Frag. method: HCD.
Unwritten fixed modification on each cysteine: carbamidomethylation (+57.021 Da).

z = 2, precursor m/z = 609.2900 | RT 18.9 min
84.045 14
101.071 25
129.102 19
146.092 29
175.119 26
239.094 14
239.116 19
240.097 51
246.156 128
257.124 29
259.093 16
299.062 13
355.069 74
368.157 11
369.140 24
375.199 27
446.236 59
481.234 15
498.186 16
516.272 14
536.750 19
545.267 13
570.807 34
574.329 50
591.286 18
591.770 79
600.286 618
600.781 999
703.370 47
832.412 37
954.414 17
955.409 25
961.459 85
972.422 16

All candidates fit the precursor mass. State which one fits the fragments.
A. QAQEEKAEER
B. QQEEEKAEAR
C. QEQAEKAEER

B = QQEEEKAEAR. Matched ions (b and y): 2 for A, 12 for B and 3 for C.

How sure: confident, 99%
Peak labels: E-H2O immonium = 84.045, a(1) = 101.071, y(1) = 175.119, b(2)-H2O = 239.116, b(2)-NH3 = 240.097, y(2) = 246.156, b(2) = 257.124, internal EE = 259.093, b(3)-H2O = 368.157, b(3)-NH3 = 369.140, y(3) = 375.199, y(4) = 446.236, y(8)²⁺ = 481.234, b(4)-NH3 = 498.186, y(9)-NH3²⁺ = 536.750, y(9)²⁺ = 545.267, y(5) = 574.329, precursor-H2O²⁺ = 600.286, precursor-NH3²⁺ = 600.781, y(6) = 703.370, y(7) = 832.412, b(8)-H2O = 954.414, b(8)-NH3 = 955.409, y(8) = 961.459, b(8) = 972.422